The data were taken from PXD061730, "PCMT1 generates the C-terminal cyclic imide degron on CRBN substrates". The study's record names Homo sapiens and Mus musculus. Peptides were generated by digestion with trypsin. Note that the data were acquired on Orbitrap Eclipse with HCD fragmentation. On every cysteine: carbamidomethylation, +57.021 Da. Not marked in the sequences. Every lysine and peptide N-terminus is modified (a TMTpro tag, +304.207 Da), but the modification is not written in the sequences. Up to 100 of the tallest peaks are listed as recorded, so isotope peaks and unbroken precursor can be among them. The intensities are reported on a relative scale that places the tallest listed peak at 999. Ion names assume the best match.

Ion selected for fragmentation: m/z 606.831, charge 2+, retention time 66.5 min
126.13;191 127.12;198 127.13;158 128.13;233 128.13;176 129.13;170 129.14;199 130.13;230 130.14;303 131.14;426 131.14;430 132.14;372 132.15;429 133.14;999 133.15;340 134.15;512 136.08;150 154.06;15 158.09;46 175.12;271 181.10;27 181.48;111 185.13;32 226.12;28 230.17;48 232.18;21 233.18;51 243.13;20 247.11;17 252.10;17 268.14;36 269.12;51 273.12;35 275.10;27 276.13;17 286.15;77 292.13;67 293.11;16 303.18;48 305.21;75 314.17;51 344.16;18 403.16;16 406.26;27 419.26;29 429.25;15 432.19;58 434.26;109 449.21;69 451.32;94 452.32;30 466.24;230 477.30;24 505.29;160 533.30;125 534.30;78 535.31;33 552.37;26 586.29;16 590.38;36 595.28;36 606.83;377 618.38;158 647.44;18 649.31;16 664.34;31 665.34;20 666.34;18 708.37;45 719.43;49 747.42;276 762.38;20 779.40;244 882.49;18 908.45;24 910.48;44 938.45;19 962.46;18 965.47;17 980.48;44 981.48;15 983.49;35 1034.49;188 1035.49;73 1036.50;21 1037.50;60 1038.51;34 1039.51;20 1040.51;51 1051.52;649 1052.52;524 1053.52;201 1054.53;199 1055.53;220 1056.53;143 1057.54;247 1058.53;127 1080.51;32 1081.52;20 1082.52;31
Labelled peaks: tag reporter = 126.13; tag reporter = 127.12; tag reporter = 127.13; tag reporter = 128.13; tag reporter = 128.13; tag reporter = 129.13; tag reporter = 129.14; tag reporter = 130.13; tag reporter = 130.14; tag reporter = 131.14; tag reporter = 131.14; tag reporter = 132.14; tag reporter = 132.15; tag reporter = 133.14; tag reporter = 133.15; tag reporter = 134.15; imm Y = 136.08; y1-NH3 = 158.09; y1 = 175.12; y2-NH3 = 286.15; y2 = 303.18; tag ion = 305.21; int(ALE) = 314.17; a1 = 406.26; b1 = 434.26; y3-NH3 = 449.21; y3 = 466.24; a2 = 477.30; b2 = 505.29; a3 = 590.38; y4 = 595.28; precursor^2+ = 606.83; b3 = 618.38; y5 = 708.37; a4 = 719.43; b4 = 747.42; y6-NH3 = 762.38; y6 = 779.40; a5 = 882.49; b5 = 910.48
Best candidate: EALEYQR (confidence 0.99)
Modifications: only the fixed ones
Chemical formula: C47[13C]7H86N12[15N]2O17
Matched intensity: 65%
Precursor neutral mass: 1211.647 Da
Stretches of unproven order: none